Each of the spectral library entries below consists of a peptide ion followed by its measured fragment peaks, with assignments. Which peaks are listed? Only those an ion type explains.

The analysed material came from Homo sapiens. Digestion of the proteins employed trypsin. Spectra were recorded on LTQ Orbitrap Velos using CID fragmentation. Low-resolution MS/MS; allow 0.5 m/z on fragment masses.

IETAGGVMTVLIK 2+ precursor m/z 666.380
m/z: 344.21 Int.: 6 (b(3)), m/z: 373.50 Int.: 6 (y(3)), m/z: 397.38 Int.: 6 (b(4)-H2O), m/z: 415.33 Int.: 6 (b(4)), m/z: 536.38 Int.: 11 (y(11)-H2O^2), m/z: 545.32 Int.: 12 (y(11)^2), m/z: 573.63 Int.: 8 (y(5)), m/z: 610.45 Int.: 10 (b(7)-H2O), m/z: 628.58 Int.: 4 (b(7)), m/z: 657.49 Int.: 100 (p-H2O^2),
m/z: 704.71 Int.: 25 (y(6)), m/z: 705.72 Int.: 6 (y(6)+i), m/z: 860.56 Int.: 9 (b(9) or y(8)), m/z: 917.59 Int.: 31 (y(9)), m/z: 918.77 Int.: 14 (y(9)+i), m/z: 941.62 Int.: 4 (b(10)-H2O), m/z: 959.63 Int.: 4 (b(10)), m/z: 971.63 Int.: 3 (y(10)-NH3), m/z: 988.86 Int.: 15 (y(10)), m/z: 989.82 Int.: 11 (y(10)+i),
m/z: 1054.74 Int.: 4 (b(11)-H2O), m/z: 1089.68 Int.: 50 (y(11)), m/z: 1167.90 Int.: 4 (b(12)-H2O)
ID confidence: near certain, 99%